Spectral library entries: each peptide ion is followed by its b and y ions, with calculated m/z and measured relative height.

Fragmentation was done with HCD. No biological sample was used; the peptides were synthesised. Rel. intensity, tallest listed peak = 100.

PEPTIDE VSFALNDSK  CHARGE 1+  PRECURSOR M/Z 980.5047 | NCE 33
147.11 10 y1
187.11 14 b2
234.14 69 y2
334.18 59 b3
349.17 46 y3
405.21 67 b4
463.21 100 y4
518.30 11 b5
576.30 67 y5
632.34 5 b6
647.34 37 y6
747.37 9 b7
794.40 31 y7
881.44 21 y8

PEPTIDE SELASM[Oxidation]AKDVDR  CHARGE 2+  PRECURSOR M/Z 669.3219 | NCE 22
175.12 48 y1
217.08 22 b2
290.15 8 y2
330.17 32 b3
389.21 42 y3
401.20 13 b4
469.22 19 y8(2+)
488.24 4 b5
504.24 17 y4
504.74 42 y9(2+)
561.28 100 y10(2+)
625.81 7 y11(2+)
632.34 14 y5
635.27 5 b6
703.37 20 y6
706.31 6 b7
834.40 6 b8
850.41 8 y7
937.44 27 y8
949.43 24 b9
1008.48 20 y9
1048.50 6 b10
1121.56 8 y10
1163.52 26 b11

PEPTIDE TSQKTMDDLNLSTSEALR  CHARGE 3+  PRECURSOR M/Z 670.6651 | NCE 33
175.12 19 y1
189.09 11 b2
288.20 9 y2
359.24 13 y3
445.24 2 b4
454.19 9 b8(2+)
488.28 10 y4
546.29 4 b5
567.76 6 b10(2+)
575.31 31 y5
624.30 4 b11(2+)
676.36 51 y6
763.39 100 y7
792.36 6 b7
876.48 28 y8
907.38 30 b8
990.52 21 y9
1020.47 14 b9
1134.51 17 b10

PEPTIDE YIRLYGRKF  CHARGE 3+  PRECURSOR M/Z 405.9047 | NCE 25
166.09 24 y1
217.13 2 b3(2+)
277.15 2 b2
294.18 1 y2
335.69 2 y5(2+)
392.23 1 y6(2+)
433.26 6 b3
461.77 6 b7(2+)
470.28 40 y7(2+)
507.30 16 y4
525.81 5 b8(2+)
526.82 100 y8(2+)
546.34 5 b4
670.37 4 y5
783.45 1 y6

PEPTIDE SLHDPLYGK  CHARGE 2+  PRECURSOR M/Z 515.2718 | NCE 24
147.11 4 y1
201.12 4 b2
204.13 9 y2
338.18 14 b3
367.20 6 y3
415.21 100 y7(2+)
453.21 17 b4
471.76 5 y8(2+)
577.33 25 y5
663.35 5 b6
692.36 20 y6
826.41 6 b7
829.42 17 y7
883.43 3 b8